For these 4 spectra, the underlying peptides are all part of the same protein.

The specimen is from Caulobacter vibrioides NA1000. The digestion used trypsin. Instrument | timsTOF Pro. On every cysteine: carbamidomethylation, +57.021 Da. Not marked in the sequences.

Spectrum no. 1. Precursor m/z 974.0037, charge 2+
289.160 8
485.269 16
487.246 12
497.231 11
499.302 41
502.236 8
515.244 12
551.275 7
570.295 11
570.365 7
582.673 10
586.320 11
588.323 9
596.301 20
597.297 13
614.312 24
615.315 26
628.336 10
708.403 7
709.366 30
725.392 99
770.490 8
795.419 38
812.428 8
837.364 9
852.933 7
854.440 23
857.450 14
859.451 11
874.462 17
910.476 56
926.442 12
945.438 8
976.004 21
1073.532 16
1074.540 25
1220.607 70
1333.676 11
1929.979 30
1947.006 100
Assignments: y6 725.392, y10 1220.607, y8 910.476, y4 499.302, b6 614.312, b6-18 596.301, b8 874.462, y9 1073.532, a5 487.246, b5 515.244, a6 586.320, b5-18 497.231, y11 1333.676, y5 628.336, y2 289.160, y15^2 852.933
Call: EITGNVLFYNAPEPLNR (0.99)

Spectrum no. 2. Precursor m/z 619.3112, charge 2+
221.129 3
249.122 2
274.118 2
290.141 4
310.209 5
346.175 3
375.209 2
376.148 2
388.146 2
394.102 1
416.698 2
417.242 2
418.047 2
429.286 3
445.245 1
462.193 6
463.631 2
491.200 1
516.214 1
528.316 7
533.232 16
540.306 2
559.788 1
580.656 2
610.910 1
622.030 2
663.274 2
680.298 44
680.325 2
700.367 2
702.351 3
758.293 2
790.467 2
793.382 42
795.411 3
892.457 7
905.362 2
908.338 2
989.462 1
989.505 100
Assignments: y9 989.505, y6 680.298, y7 793.382, y5 533.232, int(PVIFA) 528.316, y8 892.457, y4 462.193, int(PVI) 310.209, y2 290.141, b3 346.175, a2 221.129, y3-17 388.146, y6-17 663.274, b2 249.122, b4 445.245, y10-18^2 559.788
Call: TFPVIFAGDDR (0.99)

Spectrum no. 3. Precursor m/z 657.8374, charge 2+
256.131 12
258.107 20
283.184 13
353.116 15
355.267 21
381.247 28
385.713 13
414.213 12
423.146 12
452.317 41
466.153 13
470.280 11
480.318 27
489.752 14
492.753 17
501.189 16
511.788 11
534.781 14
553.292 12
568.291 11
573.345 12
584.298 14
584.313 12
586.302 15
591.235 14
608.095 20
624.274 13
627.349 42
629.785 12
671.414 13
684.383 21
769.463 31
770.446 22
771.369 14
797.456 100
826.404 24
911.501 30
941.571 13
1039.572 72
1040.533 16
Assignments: b8 797.456, b10 1039.572, b6 627.349, a8 769.463, b9 911.501, b4 381.247, b5 480.318, b7 684.383, y2-18 258.107, y4-17 501.189
Call: VPLAVM(+15.99)GLNQQE (0.98)

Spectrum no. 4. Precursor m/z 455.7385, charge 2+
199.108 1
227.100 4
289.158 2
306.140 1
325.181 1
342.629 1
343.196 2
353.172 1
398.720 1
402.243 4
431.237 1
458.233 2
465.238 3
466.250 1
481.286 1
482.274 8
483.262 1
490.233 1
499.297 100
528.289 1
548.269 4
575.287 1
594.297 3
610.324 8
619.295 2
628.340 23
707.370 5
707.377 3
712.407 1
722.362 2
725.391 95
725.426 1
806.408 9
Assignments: y4 499.297, y6 725.391, y5 628.340, y4-17 482.274, y5-18 610.324, y3 402.243, int(PE) 227.100, y6-18 707.377, y2 289.158, int(PE-28) 199.108, y7^2 398.720, y4-18 481.286
Call: NAPEPLNR (0.99)

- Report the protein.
  SapC surface layer protein (CCNA_00215, A0A0H3C4Q7).

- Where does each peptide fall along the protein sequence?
  EITGNVLFYNAPEPLNR (9-25), NAPEPLNR (18-25), TFPVIFAGDDR (62-72), VPLAVMGLNQQE (73-84).

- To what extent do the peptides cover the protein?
  Out of 262 residues, 40; that is 15%.